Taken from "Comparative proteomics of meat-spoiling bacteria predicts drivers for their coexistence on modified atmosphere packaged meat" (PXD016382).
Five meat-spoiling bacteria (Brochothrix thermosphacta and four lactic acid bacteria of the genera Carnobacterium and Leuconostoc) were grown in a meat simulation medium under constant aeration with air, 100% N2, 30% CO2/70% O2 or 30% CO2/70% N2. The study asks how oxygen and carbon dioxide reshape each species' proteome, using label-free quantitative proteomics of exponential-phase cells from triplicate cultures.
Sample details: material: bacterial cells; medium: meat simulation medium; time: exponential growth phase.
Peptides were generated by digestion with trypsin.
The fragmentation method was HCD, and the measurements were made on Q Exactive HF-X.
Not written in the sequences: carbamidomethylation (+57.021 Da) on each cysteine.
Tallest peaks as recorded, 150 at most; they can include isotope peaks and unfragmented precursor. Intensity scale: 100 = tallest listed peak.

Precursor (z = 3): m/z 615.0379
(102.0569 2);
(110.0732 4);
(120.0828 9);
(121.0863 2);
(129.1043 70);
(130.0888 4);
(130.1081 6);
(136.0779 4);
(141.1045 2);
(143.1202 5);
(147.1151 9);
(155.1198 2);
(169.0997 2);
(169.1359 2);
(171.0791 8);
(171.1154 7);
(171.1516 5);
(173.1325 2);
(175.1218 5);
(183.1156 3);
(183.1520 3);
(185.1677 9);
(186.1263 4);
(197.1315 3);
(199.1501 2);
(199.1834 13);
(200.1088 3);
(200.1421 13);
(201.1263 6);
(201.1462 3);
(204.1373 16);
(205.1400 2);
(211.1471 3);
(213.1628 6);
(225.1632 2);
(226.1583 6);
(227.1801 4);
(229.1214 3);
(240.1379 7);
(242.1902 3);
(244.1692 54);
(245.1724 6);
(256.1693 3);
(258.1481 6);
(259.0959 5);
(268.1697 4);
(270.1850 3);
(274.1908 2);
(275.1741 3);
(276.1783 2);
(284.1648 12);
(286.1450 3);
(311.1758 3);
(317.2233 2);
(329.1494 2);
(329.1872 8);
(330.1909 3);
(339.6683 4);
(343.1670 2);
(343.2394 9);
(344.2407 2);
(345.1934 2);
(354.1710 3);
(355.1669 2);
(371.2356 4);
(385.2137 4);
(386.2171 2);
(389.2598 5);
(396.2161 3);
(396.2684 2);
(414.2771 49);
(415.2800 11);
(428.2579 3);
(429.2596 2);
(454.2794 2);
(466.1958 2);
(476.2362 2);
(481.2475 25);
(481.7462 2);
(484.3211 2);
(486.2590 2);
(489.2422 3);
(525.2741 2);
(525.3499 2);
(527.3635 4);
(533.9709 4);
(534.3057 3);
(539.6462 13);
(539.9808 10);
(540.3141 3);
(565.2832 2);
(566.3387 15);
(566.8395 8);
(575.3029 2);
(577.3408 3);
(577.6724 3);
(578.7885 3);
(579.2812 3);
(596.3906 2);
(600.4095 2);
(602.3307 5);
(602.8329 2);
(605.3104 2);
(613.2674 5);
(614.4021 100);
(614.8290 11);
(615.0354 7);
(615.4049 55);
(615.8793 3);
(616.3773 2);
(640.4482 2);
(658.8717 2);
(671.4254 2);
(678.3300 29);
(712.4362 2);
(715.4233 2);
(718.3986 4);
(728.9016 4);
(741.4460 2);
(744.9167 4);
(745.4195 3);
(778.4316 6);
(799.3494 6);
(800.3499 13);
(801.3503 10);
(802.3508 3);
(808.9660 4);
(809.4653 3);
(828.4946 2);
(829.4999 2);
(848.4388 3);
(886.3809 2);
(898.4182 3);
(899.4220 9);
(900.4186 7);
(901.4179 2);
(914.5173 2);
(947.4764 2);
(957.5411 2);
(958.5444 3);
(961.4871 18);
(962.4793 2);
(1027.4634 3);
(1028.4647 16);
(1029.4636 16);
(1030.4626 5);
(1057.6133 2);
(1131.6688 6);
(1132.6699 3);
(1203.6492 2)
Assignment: LLKEEVPAGEHIIPIGK
How sure: firm
Modified residues: none
Molecular formula: C85H143N21O24
Monoisotopic mass: 1842.0615 Da
Precursor mass error: +16.5 ppm
Matched intensity: 32%
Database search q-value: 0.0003
From protein: Alpha-ketoacid dehydrogenase subunit beta (CNY62_01965, A0A1D2K762)
Residues: 179-195
Peaks accounted for:
ion	m/z
y1	147.1151
y2	204.1373
y3	317.2233
y4	414.2771
y5	527.3635
y6	640.4482
y7^2+	389.2598
y11	1131.6688
y11^2+	566.3387
y14^2+	744.9167
y15^2+	808.9660
y15^3+	539.6462
y16^3+	577.3408
b2	227.1801
b4	484.3211
b6	712.4362
b11	1203.6492
b11^2+	602.3307
b12^2+	658.8717
b13^2+	715.4233
y1-H2O	129.1043
y1-NH3	130.0888
y2-H2O	186.1263
y4-H2O	396.2684
b3-H2O^2+	169.1359
a2	199.1834
precursor^3+	615.0354
internal VPA	268.1697
internal PAGE	355.1669
internal LKE	371.2356
internal PAGEHI	605.3104
immonium E	102.0569
immonium H	110.0732
y1-H2O isotope	130.1081
y2 isotope	205.1400
y4 isotope	415.2800
y15^3+ isotope	539.9808
y15^3+ 2nd isotope	540.3141
y11^2+ isotope	566.8395
y16^3+ isotope	577.6724
b11^2+ isotope	602.8329
y14^2+ isotope	745.4195
y15^2+ isotope	809.4653
y11 isotope	1132.6699